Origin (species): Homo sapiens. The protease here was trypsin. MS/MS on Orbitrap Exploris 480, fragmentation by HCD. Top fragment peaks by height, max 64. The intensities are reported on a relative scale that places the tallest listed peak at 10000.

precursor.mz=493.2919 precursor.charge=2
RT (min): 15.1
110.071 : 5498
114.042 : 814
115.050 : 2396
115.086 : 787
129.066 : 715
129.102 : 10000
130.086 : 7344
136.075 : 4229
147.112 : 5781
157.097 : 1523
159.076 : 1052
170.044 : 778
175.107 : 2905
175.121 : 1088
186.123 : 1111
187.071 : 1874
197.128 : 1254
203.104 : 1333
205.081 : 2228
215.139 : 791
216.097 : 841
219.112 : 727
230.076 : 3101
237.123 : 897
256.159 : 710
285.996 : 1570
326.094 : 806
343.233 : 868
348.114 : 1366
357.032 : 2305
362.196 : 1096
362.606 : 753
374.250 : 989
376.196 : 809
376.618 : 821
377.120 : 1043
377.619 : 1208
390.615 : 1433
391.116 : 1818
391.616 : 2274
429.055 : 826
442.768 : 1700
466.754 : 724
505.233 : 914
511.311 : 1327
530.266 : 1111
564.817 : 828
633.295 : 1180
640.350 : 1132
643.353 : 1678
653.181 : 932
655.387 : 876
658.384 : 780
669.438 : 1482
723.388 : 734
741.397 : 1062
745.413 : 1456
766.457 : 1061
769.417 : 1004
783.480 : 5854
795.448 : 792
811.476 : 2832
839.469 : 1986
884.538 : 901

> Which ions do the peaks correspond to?
147.11: y(1)+ +K
343.23: y(3)+ +PV
669.44: y(6)+ +GRL
783.48: y(7)+ +N
442.77: y(8)++ +T
203.10: b(2)+ +TT
530.27: b(5)+ +NGR
643.35: b(6)+ +L
839.47: b(8)+ +PV
129.10: y(1)-H2O+
130.09: y(1)-NH3+
766.46: y(7)-NH3+
175.11: a(2)+
811.48: a(8)+

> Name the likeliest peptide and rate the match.
TTNGRLPVK (prob. 0.99)

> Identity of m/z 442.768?
m/z 442.768 corresponds to y(8)++, i.e. the last 8 residues (TNGRLPVK), charge 2+.

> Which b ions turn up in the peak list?
b2, b5, b6 and b8.

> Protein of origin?
Fibroblast growth factor receptor 3 (FGFR3, P22607), residues 651 to 659; it is shared, with other genes numbering 2.

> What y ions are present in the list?
y1, y3, y6, y7 and y8.